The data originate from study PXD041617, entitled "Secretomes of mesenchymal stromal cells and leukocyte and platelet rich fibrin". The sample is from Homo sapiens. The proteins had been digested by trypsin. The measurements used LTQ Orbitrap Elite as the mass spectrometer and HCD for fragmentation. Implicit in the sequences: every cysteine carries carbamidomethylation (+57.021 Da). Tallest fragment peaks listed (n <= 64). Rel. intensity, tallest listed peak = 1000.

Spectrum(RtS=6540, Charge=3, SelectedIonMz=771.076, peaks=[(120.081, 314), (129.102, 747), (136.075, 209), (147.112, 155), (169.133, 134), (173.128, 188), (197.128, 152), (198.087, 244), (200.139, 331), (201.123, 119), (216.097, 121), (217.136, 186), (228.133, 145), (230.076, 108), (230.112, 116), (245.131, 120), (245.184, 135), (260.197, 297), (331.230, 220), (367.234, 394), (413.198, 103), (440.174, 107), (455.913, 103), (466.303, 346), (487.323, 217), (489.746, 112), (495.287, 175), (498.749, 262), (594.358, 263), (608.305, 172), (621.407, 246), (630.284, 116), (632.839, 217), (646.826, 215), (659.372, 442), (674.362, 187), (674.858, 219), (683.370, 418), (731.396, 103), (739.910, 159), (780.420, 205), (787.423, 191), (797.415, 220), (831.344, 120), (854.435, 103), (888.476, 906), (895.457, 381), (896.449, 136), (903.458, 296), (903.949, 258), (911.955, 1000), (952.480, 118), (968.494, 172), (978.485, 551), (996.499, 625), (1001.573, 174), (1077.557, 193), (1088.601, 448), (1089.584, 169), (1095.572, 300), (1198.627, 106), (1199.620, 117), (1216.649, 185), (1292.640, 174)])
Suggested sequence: VPVAVQGEDTVQSLTQGDGVAKL
Confidence: confident
Modifications: none
Molecular formula: C99H167N27O36
Share of listed intensity explained: 53%
Source protein: Complement C3 (C3, P01024)
Neutral mass: 2310.206 Da
Ion assignments: a2 = 169.13, int. TV-28 = 173.13, b2 = 197.13, int. QS-18 = 198.09, int. AK = 200.14, int. TV = 201.12, int. QS = 216.10, int. VQ = 228.13, int. GDG = 230.08, int. TQ = 230.11, y2 = 260.20, y3 = 331.23, b4 = 367.23, b5 = 466.30, y5 = 487.32, b6 = 594.36, y7 = 659.37, b8 = 780.42, y8 = 787.42, y9 = 888.48, b9 = 895.46, b10-18 = 978.49, b10 = 996.50, y10 = 1001.57, b11-18 = 1077.56, y11 = 1088.60, b11 = 1095.57, y12-18 = 1198.63, y12-17 = 1199.62, y12 = 1216.65, b13-18 = 1292.64